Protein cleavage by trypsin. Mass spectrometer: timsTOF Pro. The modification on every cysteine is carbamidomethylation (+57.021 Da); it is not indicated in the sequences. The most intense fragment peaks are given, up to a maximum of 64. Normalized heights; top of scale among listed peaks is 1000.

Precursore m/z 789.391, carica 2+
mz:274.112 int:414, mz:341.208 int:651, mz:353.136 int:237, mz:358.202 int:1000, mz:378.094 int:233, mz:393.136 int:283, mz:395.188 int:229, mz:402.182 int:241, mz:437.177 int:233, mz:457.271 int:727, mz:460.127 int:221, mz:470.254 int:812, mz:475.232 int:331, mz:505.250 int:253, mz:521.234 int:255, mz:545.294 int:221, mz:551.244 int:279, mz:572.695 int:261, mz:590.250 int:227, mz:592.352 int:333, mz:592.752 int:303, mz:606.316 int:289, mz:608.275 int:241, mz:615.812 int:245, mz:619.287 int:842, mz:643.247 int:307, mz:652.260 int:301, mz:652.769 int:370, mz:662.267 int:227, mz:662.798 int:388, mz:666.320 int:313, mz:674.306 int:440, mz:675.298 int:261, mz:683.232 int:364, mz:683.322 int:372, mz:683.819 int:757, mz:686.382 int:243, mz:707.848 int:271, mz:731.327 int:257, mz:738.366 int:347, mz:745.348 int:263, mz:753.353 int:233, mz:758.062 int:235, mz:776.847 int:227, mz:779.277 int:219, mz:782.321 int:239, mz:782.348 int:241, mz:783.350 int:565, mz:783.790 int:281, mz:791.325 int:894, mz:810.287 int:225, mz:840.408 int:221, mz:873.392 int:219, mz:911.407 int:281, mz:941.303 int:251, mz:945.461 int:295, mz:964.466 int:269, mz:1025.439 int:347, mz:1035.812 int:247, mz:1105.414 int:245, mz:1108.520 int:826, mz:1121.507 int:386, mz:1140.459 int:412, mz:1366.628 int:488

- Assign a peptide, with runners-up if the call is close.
  - VLQEYEMEVVPNK (99%)

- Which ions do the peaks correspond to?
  {"358.202": "y3", "457.271": "y4", "470.254": "b4", "619.287": "y10^2+", "674.306": "y11-H2O^2+", "683.322": "y11^2+", "945.461": "y8", "1108.520": "y9", "1121.507": "b9"}

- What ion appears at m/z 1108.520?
  The signal at m/z 1108.520 corresponds to y9, namely the last 9 residues (YEMEVVPNK), charge 1+.